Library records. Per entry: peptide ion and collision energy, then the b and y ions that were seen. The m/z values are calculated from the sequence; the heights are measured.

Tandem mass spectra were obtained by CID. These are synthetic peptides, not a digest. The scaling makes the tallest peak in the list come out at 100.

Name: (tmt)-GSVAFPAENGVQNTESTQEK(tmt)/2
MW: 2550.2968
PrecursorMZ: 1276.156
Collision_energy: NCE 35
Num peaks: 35
374.22 10 b2
376.28 8 y1
473.29 34 b3
505.32 9 y2
544.33 76 b4
633.38 9 y3
691.40 98 b5
696.86 1 y10++
734.42 11 y4
782.39 1 y12++
788.45 4 b6
821.46 39 y5
859.49 14 b7
930.96 9 y15++
950.50 16 y6
988.53 28 b8
1004.49 7 y16++
1051.55 21 y7
1102.57 20 b9
1159.59 13 b10
1165.59 28 y8
1258.66 23 b11
1293.65 21 y9
1386.72 15 b12
1392.72 7 y10
1449.74 28 y11
1500.76 10 b13
1563.78 31 y12
1601.81 5 b14
1692.82 12 y13
1730.85 15 b15
1763.86 7 y14
1817.89 4 b16
1860.91 100 y15
1918.93 3 b17

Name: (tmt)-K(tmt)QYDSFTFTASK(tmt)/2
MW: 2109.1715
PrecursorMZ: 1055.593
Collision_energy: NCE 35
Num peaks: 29
376.28 7 y1
463.31 11 y2
534.34 9 y3
559.31 3 y8++
587.43 14 b1
614.34 1 b6++
635.39 11 y4
664.87 2 b7++
715.49 9 b2
738.40 3 b8++
782.46 9 y5
788.92 2 b9++
824.44 2 b10++
867.96 4 b11++
878.55 7 b3
883.51 11 y6
993.58 100 b4
1030.58 6 y7
1080.61 5 b5
1117.61 82 y8
1227.68 8 b6
1232.64 8 y9
1328.73 6 b7
1395.70 10 y10
1475.79 7 b8
1523.76 12 y11
1576.84 6 b9
1647.88 9 b10
1734.91 6 b11

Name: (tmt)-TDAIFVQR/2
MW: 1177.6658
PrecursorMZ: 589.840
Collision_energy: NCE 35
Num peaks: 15
175.12 17 y1
303.18 8 y2
331.22 8 b1
402.25 6 y3
424.73 1 y7++
446.24 88 b2
517.28 18 b3
549.31 12 y4
630.37 46 b4
662.40 9 y5
733.44 100 y6
777.43 58 b5
848.46 95 y7
876.50 41 b6
1004.56 41 b7

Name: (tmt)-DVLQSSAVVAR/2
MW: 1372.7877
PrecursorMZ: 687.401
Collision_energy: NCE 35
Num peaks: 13
246.16 4 y2
345.20 79 b1
444.27 54 b2
515.33 17 y5
557.35 55 b3
602.36 20 y6
772.44 12 b5
817.45 41 y8
859.47 13 b6
930.51 98 b7
1029.58 100 b8
1128.65 26 b9
1199.68 29 b10

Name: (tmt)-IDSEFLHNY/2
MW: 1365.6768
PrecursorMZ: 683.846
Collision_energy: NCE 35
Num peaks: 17
296.12 5 y2
343.25 2 b1
433.18 18 y3
458.28 13 b2
512.72 2 y8++
536.29 76 b7++
545.31 4 b3
546.27 4 y4
593.31 63 b8++
674.36 17 b4
693.34 2 y5
821.42 31 b5
822.38 8 y6
909.41 6 y7
934.51 100 b6
1024.44 2 y8
1071.57 12 b7

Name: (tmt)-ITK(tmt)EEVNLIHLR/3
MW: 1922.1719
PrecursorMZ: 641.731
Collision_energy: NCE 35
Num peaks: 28
288.20 5 y2
343.25 15 b1
383.24 1 y6++
401.28 11 b3++
425.26 14 y3
432.77 2 y7++
444.30 5 b2
465.80 36 b4++
497.30 3 y8++
530.33 88 b5++
538.35 11 y4
561.82 1 y9++
579.86 21 b6++
636.88 16 b7++
651.43 6 y5
693.42 100 b8++
740.45 18 y10++
749.97 73 b9++
765.47 21 y6
790.97 74 y11++
818.50 68 b10++
864.54 30 y7
875.04 39 b11++
930.60 3 b4
993.58 17 y8
1122.63 4 y9
1385.84 2 b8
1498.92 3 b9

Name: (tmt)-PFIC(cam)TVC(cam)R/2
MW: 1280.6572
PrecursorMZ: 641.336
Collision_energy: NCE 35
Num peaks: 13
327.22 2 b1
335.15 8 y2
434.22 9 y3
474.29 74 b2
535.27 20 y4
587.38 94 b3
695.30 87 y5
747.41 42 b4
808.38 66 y6
848.45 78 b5
947.52 100 b6
955.45 46 y7
1107.55 61 b7

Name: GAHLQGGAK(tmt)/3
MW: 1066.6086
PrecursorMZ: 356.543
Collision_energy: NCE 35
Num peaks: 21
129.07 5 b2
188.64 2 y1++
224.16 24 y2++
252.67 8 y3++
254.14 4 b5++
266.12 2 b3
281.18 17 y4++
282.65 3 b6++
311.16 15 b7++
345.21 7 y5++
346.68 35 b8++
376.28 100 y1
379.21 3 b4
401.75 1 y6++
447.31 27 y2
470.28 2 y7++
504.33 4 y3
507.27 13 b5
561.36 6 y4
564.29 9 b6
621.31 10 b7